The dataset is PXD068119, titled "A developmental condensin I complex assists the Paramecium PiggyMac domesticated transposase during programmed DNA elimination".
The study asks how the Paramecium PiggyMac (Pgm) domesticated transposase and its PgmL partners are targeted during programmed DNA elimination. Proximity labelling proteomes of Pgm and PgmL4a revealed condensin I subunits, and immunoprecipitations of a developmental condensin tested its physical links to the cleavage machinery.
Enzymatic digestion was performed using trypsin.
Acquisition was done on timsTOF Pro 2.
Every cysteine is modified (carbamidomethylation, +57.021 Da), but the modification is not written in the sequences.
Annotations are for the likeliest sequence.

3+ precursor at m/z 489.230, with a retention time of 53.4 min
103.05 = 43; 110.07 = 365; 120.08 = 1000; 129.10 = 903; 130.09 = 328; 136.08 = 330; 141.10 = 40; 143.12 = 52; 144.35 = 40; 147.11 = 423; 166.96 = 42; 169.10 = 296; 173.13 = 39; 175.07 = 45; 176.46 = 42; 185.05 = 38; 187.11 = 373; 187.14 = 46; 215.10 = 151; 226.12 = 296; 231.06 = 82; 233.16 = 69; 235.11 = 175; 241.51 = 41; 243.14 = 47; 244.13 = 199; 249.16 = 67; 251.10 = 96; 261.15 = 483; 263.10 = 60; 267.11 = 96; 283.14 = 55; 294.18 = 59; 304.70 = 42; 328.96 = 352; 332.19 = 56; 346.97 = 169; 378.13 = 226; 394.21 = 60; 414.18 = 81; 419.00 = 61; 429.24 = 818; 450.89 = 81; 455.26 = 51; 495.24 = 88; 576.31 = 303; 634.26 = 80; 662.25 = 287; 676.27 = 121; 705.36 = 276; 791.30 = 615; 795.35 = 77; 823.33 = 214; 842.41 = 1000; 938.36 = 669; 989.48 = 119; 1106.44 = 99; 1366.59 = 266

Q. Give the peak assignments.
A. y1 147.11; y2 261.15; y3 332.19; y4 429.24; y5 576.31; y6 705.36; y7 842.41; y8 989.48; y8^2 495.24; y11 1366.59; b2 215.10; y1-18 129.10; y1-17 130.09; y2-18 243.14; y2-17 244.13; a2 187.11; internal PA-28 141.10; internal PA 169.10; internal DD 231.06; internal DF-28 235.11; internal DF 263.10; internal HE 267.11; internal PAN 283.14; internal DDF 378.13; internal FHE 414.18; immonium H 110.07; immonium F 120.08

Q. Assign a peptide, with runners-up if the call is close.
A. VDDFFHEFPANK (prob. 99%)

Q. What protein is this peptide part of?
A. Uncharacterized protein (GSPATT00010315001, A0CTG4), residues 353 to 364.

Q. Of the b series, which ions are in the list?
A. b2.

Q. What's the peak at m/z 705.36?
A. Identity of m/z 705.36: y6 - the last 6 residues (EFPANK), charge 1+.